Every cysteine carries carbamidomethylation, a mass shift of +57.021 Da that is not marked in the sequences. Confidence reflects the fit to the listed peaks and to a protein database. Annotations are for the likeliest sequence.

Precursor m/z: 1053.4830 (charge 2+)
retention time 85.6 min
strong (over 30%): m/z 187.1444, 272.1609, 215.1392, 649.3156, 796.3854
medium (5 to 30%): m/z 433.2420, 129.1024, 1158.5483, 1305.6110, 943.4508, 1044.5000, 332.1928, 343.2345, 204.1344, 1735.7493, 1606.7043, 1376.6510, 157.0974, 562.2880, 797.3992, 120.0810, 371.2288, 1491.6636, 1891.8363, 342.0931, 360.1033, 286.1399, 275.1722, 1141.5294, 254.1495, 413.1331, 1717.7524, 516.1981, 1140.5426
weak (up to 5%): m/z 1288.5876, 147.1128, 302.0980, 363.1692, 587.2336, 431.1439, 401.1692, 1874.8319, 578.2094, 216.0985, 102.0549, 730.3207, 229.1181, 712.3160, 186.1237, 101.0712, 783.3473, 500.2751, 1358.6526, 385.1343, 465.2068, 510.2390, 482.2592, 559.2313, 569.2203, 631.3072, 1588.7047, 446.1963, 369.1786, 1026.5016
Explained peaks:
mz,ion
147.1128,y1
204.1344,y2
275.1722,y3
332.1928,y4
433.2420,y5
562.2880,y6
649.3156,y7
796.3854,y8
943.4508,y9
1044.5000,y10
1158.5483,y11
1305.6110,y12
1376.6510,y13
1491.6636,y14
1606.7043,y15
1735.7493,y16
1891.8363,y18
215.1392,b2
272.1609,b3
371.2288,b4
500.2751,b5
730.3207,b7
129.1024,y1-18
186.1237,y2-18
631.3072,y7-18
1140.5426,y11-18
1288.5876,y12-17
1588.7047,y15-18
254.1495,b3-18
482.2592,b5-18
712.3160,b7-18
783.3473,b8-18
187.1444,a2
343.2345,a4
157.0974,internal GV
216.0985,internal NT
229.1181,internal VE
286.1399,internal GVE
302.0980,internal DDA
342.0931,internal EDD-18
360.1033,internal EDD
363.1692,internal FNT
401.1692,internal GVED
431.1439,internal EDDA
510.2390,internal FNTF
102.0549,immonium E
120.0810,immonium F
Top candidate: TIGVEDDAFNTFFSETGAGK
Match confidence: 99%
Theoretical neutral mass: 2104.9589 Da
Bonds covered: 18 of 19
Observed mass: 2104.951 Da

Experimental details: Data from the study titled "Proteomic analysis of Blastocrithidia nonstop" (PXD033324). enzyme=trypsin. Spectra were acquired by HCD fragmentation; the instrument was LTQ Orbitrap Elite.